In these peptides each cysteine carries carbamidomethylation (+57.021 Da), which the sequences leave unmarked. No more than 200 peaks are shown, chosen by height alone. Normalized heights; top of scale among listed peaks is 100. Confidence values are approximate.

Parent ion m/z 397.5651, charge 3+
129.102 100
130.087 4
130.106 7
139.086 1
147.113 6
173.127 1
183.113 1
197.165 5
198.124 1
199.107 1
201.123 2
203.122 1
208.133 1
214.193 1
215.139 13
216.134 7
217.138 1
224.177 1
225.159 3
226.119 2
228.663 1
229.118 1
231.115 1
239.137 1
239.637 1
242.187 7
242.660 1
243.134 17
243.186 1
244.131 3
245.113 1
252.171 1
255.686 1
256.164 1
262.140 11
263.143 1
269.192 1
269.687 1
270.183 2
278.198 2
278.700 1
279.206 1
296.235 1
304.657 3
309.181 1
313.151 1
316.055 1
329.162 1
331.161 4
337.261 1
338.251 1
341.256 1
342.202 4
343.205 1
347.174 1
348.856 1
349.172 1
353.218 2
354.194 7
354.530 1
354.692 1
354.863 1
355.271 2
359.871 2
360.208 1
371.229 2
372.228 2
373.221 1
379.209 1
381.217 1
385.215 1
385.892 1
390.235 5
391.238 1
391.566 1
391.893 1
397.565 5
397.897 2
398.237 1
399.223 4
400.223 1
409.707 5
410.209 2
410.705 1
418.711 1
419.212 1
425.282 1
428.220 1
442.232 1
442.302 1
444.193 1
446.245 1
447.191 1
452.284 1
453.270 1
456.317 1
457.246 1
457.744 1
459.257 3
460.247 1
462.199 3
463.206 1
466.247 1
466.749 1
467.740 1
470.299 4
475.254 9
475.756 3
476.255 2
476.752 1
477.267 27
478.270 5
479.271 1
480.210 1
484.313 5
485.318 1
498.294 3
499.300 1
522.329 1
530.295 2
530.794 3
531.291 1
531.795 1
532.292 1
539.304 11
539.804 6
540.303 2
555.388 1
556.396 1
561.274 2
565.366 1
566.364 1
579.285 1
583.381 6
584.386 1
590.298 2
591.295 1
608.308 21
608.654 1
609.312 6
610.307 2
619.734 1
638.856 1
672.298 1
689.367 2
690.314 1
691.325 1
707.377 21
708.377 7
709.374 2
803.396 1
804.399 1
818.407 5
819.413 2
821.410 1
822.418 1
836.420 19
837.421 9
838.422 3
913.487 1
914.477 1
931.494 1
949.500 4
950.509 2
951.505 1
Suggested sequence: LKIEVMSKDK (very high, 99%)
Modifications: none | Elemental formula: C52H95N13O16S | Share of listed intensity explained: 86% | Bonds covered: 9 of 9 | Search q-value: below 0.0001 | From protein: NTR domain-containing protein (A0A8C4F0G1) | Residues whose order the peaks leave open: none
Interpreted peaks: 129.102 (y1-H2O) | 477.267 (y4) | 707.377 (y6) | 608.308 (y5) | 836.420 (y7) | 243.134 (internal IE) | 215.139 (internal IE-CO) | 262.140 (y2) | 539.304 (y9++) | 475.254 (y8++) | 837.421 (y7 isotope) | 708.377 (y6 isotope) | 242.187 (b2) | 216.134 (internal SK) | 130.106 (y1-H2O isotope) | 354.194 (y6++) | 609.312 (y5 isotope) | 147.113 (y1) | 539.804 (y9++ isotope) | 583.381 (b5) | 397.565 (p+++) | 390.235 (y3) | 484.313 (b4) | 818.407 (y7-H2O) | 478.270 (y4 isotope) | 409.707 (y7-H2O++) | 342.202 (internal IEV) | 949.500 (y8) | 130.087 (y1-NH3) | 331.161 (internal SKD) | 470.299 (internal KIEV) | 459.257 (y4-H2O) | 475.756 (y8++ isotope) | 244.131 (y2-H2O) | 462.199 (internal MSKD) | 530.794 (y9-NH3++) | 304.657 (y5++) | 838.422 (y7 2nd isotope) | 225.159 (b2-NH3) | 359.871 (y9+++) | 397.897 (p+++ isotope) | 590.298 (y5-H2O) | 371.229 (internal KIE) | 540.303 (y9++ 2nd isotope) | 950.509 (y8 isotope) | 709.374 (y6 2nd isotope) | 689.367 (y6-H2O) | 819.413 (y7-H2O isotope) | 201.123 (internal EV-CO) | 476.255 (y8++ 2nd isotope) | 353.218 (internal KIE-H2O) | 355.271 (b3) | 372.228 (y3-H2O) | 410.209 (y7-H2O++ isotope) | 530.295 (y9-H2O++) | 555.388 (a5) | 229.118 (internal EV) | 466.247 (y8-H2O++) | 239.137 (y4++) | 485.318 (b4 isotope) | 931.494 (y8-H2O) | 584.386 (b5 isotope) | 531.795 (y9-NH3++ 2nd isotope) | 203.122 (internal VM-CO) | 198.124 (internal SK-H2O) | 347.174 (internal MSK) | 463.206 (internal MSKD isotope) | 951.505 (y8 2nd isotope) | 313.151 (internal SKD-H2O) | 242.660 (b4++) | 531.291 (y9-NH3++ isotope) | 217.138 (internal SK isotope) | 337.261 (b3-H2O) | 456.317 (a4) | 479.271 (y4 2nd isotope) | 224.177 (b2-H2O) | 391.238 (y3 isotope) | 391.566 (p-H2O+++) | 418.711 (y7++) | 565.366 (b5-H2O) | 245.113 (y2-NH3) | 419.212 (y7++ isotope) | 391.893 (p-NH3+++) | 447.191 (internal EVMS) | 263.143 (y2 isotope) | 466.749 (y8-H2O++ isotope) | 556.396 (a5 isotope) | 343.205 (internal IEV isotope) | 239.637 (y4++ isotope) | 354.692 (y6++ isotope) | 231.115 (internal VM) | 329.162 (internal MSK-H2O) | 360.208 (y9+++ isotope) | 446.245 (internal VMSK) | 214.193 (a2)

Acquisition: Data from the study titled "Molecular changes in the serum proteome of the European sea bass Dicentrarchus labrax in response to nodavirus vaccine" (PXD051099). organism=Dicentrarchus labrax. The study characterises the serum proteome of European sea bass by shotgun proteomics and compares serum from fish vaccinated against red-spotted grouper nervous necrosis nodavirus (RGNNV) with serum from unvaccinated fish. Sample conditions: material: blood serum. Peptides were generated by digestion with trypsin. Recorded on Orbitrap Exploris 480.